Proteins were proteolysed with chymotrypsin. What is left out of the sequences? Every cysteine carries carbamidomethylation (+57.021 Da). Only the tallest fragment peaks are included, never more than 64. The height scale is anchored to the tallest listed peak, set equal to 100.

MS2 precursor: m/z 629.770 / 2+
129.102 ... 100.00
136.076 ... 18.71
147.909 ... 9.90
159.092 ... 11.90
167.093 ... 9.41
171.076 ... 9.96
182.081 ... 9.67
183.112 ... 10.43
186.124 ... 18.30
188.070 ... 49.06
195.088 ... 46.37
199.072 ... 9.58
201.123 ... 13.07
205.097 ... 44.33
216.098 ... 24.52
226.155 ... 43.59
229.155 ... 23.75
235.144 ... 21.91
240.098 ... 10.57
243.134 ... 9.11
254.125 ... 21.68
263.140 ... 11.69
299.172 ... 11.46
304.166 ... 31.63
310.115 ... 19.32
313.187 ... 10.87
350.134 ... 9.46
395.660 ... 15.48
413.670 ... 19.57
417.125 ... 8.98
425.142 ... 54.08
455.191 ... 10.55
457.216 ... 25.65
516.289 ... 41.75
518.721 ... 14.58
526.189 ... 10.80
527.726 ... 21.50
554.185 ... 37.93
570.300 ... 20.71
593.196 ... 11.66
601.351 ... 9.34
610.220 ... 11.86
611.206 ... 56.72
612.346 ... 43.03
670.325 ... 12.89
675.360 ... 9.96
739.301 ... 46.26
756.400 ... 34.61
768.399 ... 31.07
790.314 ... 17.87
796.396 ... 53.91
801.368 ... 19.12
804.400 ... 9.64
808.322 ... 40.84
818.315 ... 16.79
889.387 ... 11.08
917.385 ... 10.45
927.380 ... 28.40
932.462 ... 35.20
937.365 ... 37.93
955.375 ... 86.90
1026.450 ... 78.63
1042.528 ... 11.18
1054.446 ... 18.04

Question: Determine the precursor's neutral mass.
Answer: (m/z − 1.00728) × 2 = 1257.525 Da.

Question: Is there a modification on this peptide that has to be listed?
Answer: Modifications to report: none.

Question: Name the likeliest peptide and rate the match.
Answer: {"HGDDEGKSEVW": "high"}

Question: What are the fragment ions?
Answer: imm(W) at 159.092; a2 at 167.093; b2 at 195.088; y1 at 205.097; y2 at 304.166; b3 at 310.115; b8^2 at 413.670; GDDE internal at 417.125; b4 at 425.142; b10-H2O^2 at 518.721; a5 at 526.189; b10^2 at 527.726; b5 at 554.185; b6-H2O at 593.196; b6 at 611.206; b7 at 739.301; b8-H2O at 808.322; a9 at 927.380; b9-H2O at 937.365; b9 at 955.375; a10 at 1026.450; b10 at 1054.446

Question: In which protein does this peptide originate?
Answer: Digestive organ expansion factor homolog (CELE_Y41C4A.9, Q9U2I4), residues 211 to 221.

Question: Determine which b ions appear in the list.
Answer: b2, b3, b4, b5, b6, b7, b8, b9 and b10.

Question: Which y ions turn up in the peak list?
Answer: y1 and y2.

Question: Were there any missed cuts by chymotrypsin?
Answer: None present.